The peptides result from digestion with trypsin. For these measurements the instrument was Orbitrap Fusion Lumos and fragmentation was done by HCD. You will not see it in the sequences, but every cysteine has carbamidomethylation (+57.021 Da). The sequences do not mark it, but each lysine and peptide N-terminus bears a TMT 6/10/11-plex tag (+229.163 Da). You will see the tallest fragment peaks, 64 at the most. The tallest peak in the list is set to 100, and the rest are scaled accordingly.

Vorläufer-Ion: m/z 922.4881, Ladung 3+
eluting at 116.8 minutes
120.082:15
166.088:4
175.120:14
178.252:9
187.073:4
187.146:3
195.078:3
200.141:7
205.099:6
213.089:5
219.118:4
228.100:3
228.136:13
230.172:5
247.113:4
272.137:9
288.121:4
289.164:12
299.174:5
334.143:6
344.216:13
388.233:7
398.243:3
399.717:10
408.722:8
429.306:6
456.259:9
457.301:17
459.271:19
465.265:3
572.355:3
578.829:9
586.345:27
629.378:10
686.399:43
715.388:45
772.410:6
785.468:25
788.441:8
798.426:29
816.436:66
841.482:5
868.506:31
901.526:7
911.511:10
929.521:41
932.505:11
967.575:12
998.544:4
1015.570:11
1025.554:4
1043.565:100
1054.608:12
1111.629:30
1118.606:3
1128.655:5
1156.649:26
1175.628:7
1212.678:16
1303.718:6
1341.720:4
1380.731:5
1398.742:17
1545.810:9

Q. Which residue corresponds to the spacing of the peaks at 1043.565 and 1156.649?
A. Gap: 113.084 | Match: leucine or isoleucine (L/I) | Residue mass: 113.084

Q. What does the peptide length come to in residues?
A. Residue count: 24.

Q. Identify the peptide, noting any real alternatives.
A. NIEETLNIFGETGSVM(+15.99)VGGIAVNR
Probability correct: 0.99

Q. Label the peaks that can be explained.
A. 175.120 -> y1, 289.164 -> y2, 388.233 -> y3, 459.271 -> y4, 572.355 -> y5, 629.378 -> y6, 686.399 -> y7, 785.468 -> y8, 932.505 -> y9, 1118.606 -> y11, 1175.628 -> y12, 344.216 -> b1, 457.301 -> b2, 586.345 -> b3, 715.388 -> b4, 816.436 -> b5, 929.521 -> b6, 1043.565 -> b7, 1156.649 -> b8, 1303.718 -> b9, 272.137 -> y2-NH3, 868.506 -> y9-CH4SO, 967.575 -> y10-CH4SO, 1054.608 -> y11-CH4SO, 1111.629 -> y12-CH4SO, 1212.678 -> y13-CH4SO, 1341.720 -> y14-CH4SO, 1398.742 -> y15-CH4SO, 1545.810 -> y16-CH4SO, 798.426 -> b5-H2O, 911.511 -> b6-H2O, 1025.554 -> b7-H2O, 429.306 -> a2, 788.441 -> a5, 901.526 -> a6, 1015.570 -> a7, 1128.655 -> a8, 187.073 -> internal-GE, 200.141 -> internal-LN-CO, 205.099 -> internal-FG, 219.118 -> internal-VM(+15.99)-CO, 228.136 -> internal-LN, 247.113 -> internal-VM(+15.99), 288.121 -> internal-GET, 299.174 -> internal-GGIA, 334.143 -> internal-FGE, 398.243 -> internal-IAVN, 120.082 -> imm F, 230.172 -> whole tag